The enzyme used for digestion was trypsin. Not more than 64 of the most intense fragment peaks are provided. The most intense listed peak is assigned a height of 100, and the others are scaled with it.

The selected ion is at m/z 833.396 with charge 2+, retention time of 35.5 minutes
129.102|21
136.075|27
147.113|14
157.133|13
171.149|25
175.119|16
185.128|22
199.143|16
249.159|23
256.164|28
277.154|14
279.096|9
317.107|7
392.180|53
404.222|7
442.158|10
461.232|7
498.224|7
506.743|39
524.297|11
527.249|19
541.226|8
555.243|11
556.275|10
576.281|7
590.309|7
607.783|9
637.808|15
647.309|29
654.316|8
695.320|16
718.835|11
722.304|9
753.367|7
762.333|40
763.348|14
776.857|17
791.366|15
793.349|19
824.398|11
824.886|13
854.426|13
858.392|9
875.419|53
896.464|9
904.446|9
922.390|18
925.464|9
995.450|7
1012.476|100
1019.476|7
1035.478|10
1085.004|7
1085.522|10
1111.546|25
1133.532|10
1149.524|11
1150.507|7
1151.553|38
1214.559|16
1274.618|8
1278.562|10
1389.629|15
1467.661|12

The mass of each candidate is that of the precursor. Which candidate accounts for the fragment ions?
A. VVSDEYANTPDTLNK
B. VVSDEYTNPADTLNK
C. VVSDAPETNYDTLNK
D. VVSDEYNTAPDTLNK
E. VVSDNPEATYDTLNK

Chosen: E (VVSDNPEATYDTLNK).

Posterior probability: 90%
Labelled peaks: 129.102: y1-H2O, 136.075: Imm-Y, 147.113: y1, 171.149: a2, 199.143: b2, 498.224: b5-NH3, 576.281: y10(2+), 590.309: y5, 753.367: y6, 824.398: p-H2O(2+), 824.886: p-NH3(2+), 854.426: y7, 925.464: y8, 1133.532: y10-H2O, 1151.553: y10, 1467.661: y13